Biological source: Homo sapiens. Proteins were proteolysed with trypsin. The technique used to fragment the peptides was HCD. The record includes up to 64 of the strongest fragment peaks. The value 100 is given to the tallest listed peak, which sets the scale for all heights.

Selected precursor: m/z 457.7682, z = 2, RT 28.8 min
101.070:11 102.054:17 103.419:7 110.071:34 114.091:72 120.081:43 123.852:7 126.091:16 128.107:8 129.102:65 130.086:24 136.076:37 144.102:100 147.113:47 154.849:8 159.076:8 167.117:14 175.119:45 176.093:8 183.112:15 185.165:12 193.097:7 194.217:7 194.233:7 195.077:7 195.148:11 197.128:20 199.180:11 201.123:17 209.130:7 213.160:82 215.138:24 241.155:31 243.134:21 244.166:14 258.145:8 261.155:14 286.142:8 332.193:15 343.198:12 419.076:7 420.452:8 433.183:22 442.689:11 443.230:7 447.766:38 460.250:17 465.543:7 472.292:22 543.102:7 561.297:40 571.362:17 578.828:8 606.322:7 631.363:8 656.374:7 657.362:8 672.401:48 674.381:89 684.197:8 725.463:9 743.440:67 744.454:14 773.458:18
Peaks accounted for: 147.113 [y1 +K]; 261.155 [y2 +N]; 332.193 [y3 +A]; 460.250 [y4 +Q]; 561.297 [y5 +T]; 674.381 [y6 +L]; 773.458 [y7 +V]; 241.155 [b2 +(ac)-VV]; 129.102 [y1-H2O]; 130.086 [y1-NH3]; 443.230 [y4-NH3]; 656.374 [y6-H2O]; 657.362 [y6-NH3]; 114.091 [a1]; 213.160 [a2]; 343.198 [int LTQ]; 101.070 [Q immonium]
Best hit: (ac)-VVLTQANK, 0.99
Mods: acetylation on the N-terminus; Chemical formula: C40H71N11O13; Error: -1.6 ppm; Bond coverage: 7 of 7; Protein match: Protein transport protein Sec31A (SEC31A, O94979); Protein positions: 1210-1217; Species: Homo sapiens; Observed mass: 913.522 Da; Order not fixed by the main ion series: none